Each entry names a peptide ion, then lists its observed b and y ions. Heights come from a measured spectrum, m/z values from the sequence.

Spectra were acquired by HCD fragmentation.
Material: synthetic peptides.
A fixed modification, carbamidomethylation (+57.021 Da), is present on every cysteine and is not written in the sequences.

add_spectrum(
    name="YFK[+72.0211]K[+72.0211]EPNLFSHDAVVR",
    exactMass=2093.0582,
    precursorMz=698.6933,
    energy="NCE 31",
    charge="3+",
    mz_array=[175.119,256.131,274.187,311.139,348.693,373.256,392.209,444.293,465.743,511.255,522.285,526.258,559.320,579.307,582.800,627.833,692.354,696.379,711.371,783.411,792.412,840.414,861.412,930.479,937.467,1043.563,1051.510,1157.606,1254.659,1383.702],
    intensity_array=[1.000,0.009,0.072,0.075,0.086,0.029,0.117,0.130,0.078,0.183,0.096,0.016,0.165,0.045,0.054,0.643,0.134,0.143,0.037,0.448,0.172,0.072,0.023,0.410,0.021,0.161,0.050,0.102,0.385,0.041],
    annotation=["y1","b3^2+","y2","b2","y6^2+","y3","y7^2+","y4","y8^2+","b3","y9^2+","b7^2+","y5","y10^2+","b8^2+","y11^2+","y12^2+","y6","b4","y7","y13^2+","b5","b13^2+","y8","b6","y9","b7","y10","y11","y12"]
)

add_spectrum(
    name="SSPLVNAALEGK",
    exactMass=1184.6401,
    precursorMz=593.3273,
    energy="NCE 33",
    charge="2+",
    mz_array=[147.113,175.071,204.134,272.124,333.177,385.208,446.261,457.769,484.277,506.295,517.298,549.811,588.335,598.320,669.357,702.378,801.446,914.531,1011.583],
    intensity_array=[0.396,0.107,0.252,0.062,0.163,0.089,0.161,0.006,0.015,0.652,0.169,0.014,0.192,0.037,0.008,0.651,1.000,0.411,0.180],
    annotation=["y1","b2","y2","b3","y3","b4","y4","y9^2+","b5","y10^2+","y5","y11^2+","y6","b6","b7","y7","y8","y9","y10"]
)

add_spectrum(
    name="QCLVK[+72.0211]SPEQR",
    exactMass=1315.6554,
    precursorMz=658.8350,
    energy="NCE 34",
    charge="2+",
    mz_array=[175.119,303.178,408.714,432.220,458.248,529.273,616.305,816.421,915.489,1028.573],
    intensity_array=[0.145,0.267,0.028,0.021,0.028,0.367,0.804,1.000,0.590,0.558],
    annotation=["y1","y2","y6^2+","y3","y7^2+","y4","y5","y6","y7","y8"]
)